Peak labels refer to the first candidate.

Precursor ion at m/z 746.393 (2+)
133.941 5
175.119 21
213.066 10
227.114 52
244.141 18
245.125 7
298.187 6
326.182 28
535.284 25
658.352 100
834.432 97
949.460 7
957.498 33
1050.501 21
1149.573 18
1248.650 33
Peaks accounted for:
658.352	b6
834.432	y8
227.114	b2-NH3
1248.650	y12
957.498	b9
326.182	b3-NH3
535.284	y5
1050.501	y10
175.119	y1
1149.573	y11
244.141	b2
949.460	y9
245.125	y2-NH3
Matches:
1. SRVVTDGIEATTSR [secure]
PTMs: none; Share of listed intensity explained: 96%; Neutral mass: 1490.771 Da

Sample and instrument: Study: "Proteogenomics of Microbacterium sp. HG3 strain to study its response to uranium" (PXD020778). Sample from Microbacterium sp. Experimental condition: strain: HG3. Protease used: trypsin. Mass spectrometer used: Q Exactive HF.